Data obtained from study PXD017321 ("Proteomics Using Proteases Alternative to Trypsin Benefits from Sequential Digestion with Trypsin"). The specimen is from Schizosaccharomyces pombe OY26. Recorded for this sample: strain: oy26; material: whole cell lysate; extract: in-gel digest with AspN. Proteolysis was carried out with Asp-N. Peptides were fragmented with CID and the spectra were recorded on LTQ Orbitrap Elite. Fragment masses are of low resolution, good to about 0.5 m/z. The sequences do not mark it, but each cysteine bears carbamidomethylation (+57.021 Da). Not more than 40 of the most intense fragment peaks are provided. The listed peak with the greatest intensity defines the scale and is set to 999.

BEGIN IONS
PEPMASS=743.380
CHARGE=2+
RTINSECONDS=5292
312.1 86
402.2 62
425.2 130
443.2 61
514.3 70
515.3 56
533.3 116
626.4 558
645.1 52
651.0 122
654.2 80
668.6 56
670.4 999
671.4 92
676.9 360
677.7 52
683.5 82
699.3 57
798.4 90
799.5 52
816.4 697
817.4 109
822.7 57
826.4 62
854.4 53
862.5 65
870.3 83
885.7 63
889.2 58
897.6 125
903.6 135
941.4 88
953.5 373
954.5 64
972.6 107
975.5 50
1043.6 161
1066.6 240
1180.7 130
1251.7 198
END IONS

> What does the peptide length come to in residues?
Length: 14 residues.

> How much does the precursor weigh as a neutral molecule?
1484.745 Da = 2 × (m/z − 1.00728).

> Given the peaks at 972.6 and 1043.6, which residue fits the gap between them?
The spacing comes out at 71.0. That corresponds to alanine (A), residue mass 71.0.

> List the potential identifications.
(+42.01)-AESIARPSVLNATD [very strong]

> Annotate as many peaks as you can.
670.4 -> b6; 816.4 -> y8; 626.4 -> b12^2; 953.5 -> b9; 676.9 -> b13^2; 1066.6 -> b10; 1251.7 -> b12; 1043.6 -> y10; 1180.7 -> b11; 425.2 -> b4-18; 533.3 -> y5; 817.4 -> y8 13C; 972.6 -> y9; 671.4 -> b6 13C; 798.4 -> y8-18; 312.1 -> b3-18; 514.3 -> b5; 402.2 -> y4-18; 826.4 -> a8; 443.2 -> b4; 854.4 -> b8